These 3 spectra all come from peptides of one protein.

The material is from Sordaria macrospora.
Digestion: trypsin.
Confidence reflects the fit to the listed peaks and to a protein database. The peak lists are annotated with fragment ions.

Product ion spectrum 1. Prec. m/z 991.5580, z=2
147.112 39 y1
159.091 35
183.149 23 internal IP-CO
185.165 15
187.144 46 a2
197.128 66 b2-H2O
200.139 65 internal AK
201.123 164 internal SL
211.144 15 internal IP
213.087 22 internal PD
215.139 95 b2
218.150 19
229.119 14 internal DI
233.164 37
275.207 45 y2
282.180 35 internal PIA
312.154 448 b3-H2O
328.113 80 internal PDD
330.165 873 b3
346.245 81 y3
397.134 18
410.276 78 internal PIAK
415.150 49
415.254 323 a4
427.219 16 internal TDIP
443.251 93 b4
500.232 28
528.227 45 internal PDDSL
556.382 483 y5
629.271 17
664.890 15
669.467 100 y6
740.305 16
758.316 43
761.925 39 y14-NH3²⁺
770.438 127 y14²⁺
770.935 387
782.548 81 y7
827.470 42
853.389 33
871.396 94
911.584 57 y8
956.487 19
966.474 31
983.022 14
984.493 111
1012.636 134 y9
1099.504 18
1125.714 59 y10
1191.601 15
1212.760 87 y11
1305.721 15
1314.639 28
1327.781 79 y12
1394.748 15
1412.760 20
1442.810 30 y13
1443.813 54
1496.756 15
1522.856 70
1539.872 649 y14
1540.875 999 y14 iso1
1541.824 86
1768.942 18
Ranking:
1. LTDIPDDSLTELLPIAKK, 0.99

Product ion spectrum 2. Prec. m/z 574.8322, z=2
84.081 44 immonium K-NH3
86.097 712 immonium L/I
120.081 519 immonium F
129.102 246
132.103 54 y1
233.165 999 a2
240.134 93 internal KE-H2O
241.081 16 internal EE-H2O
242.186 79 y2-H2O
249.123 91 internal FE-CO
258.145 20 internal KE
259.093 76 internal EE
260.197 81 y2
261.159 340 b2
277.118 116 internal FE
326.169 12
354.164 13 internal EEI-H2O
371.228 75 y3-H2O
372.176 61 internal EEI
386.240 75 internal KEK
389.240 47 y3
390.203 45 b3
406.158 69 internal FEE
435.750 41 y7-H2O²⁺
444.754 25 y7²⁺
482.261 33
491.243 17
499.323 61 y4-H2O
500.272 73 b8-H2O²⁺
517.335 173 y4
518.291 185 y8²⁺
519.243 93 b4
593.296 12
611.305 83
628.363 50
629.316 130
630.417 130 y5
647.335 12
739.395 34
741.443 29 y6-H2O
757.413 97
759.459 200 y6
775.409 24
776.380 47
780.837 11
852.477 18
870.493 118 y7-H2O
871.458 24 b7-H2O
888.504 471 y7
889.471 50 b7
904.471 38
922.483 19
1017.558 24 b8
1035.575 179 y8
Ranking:
1. LFEEIKEKL, 0.99

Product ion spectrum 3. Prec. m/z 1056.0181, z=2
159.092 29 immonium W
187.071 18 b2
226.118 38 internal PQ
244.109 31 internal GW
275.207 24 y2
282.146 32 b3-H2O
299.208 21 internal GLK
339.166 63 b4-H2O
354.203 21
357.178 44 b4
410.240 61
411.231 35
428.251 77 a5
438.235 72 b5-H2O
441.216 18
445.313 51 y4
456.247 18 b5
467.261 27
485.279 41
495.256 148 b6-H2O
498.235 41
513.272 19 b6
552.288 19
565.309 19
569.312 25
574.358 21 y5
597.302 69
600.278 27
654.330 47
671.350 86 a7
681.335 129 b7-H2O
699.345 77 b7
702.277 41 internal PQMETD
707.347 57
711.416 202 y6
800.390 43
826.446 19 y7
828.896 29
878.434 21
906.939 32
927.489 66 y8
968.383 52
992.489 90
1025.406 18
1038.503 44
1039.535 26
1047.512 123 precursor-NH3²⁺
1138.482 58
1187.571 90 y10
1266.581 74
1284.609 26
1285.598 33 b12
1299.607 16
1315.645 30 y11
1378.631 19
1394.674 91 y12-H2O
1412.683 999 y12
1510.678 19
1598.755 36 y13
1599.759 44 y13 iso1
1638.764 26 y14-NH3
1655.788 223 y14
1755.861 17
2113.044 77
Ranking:
1. EGLGVGWPQMETDHEGLKK, 0.99

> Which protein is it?
Adenosine 5'-monophosphoramidase HNT1 (SMACR_05912, A0A8S9A0D2).

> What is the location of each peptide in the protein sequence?
LTDIPDDSLTELLPIAKK (66-83), EGLGVGWPQMETDHEGLKK (122-140), LFEEIKEKL (141-149).

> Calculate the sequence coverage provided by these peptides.
Out of 149 residues, 46; that is 31%.